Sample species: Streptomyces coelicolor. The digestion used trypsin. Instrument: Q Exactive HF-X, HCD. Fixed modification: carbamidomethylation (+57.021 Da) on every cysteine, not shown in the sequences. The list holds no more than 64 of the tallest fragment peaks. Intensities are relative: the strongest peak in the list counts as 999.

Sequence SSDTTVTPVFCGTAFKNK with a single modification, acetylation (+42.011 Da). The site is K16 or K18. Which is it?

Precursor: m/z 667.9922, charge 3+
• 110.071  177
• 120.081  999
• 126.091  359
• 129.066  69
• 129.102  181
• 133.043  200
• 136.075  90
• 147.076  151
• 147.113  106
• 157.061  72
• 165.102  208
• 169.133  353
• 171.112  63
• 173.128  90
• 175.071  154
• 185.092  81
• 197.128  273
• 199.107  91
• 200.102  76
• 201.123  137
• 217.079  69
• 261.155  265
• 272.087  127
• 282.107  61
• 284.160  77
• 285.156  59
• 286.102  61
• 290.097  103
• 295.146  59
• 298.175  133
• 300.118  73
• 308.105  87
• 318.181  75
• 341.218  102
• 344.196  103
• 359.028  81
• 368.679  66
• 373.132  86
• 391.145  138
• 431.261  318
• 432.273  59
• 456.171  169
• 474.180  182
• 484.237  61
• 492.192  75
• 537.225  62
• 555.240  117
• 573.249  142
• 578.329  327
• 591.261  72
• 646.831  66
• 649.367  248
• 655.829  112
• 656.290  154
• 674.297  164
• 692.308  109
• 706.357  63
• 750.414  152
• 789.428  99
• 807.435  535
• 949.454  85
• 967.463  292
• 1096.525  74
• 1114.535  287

Checked against y1 at 147.113 and y2 at 261.155: K16 fits, no fit for K18. The modification is located at K16, i.e. SSDTTVTPVFCGTAFK[Acetyl]NK.

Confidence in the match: 99%
Assigned peaks:
120.08: imm(F)
126.09: imm(K(ac)-NH3)
129.10: y1-H2O
133.04: imm(C(cam))
147.08: a2
147.11: y1
157.06: b2-H2O
169.13: int PV-CO
171.11: int TP-CO
173.13: int TV-CO
175.07: b2
197.13: int PV
199.11: int TP
201.12: int TV
217.08: int DT
261.16: y2
272.09: b3-H2O
285.16: int K[Acetyl]N
290.10: b3
298.18: int VTP
308.11: int FC
318.18: int FK[Acetyl]
344.20: int PVF
373.13: b4-H2O
391.15: b4
431.26: y3
474.18: b5-H2O
484.24: y8 2+
492.19: b5
573.25: b6-H2O
578.33: y4
591.26: b6
646.83: y11-H2O 2+
649.37: y5
655.83: y11 2+
674.30: b7-H2O
692.31: b7
706.36: y12 2+
750.41: y6
789.43: y7-H2O
807.44: y7
949.45: y8-H2O
967.46: y8
1096.53: y9-H2O
1114.54: y9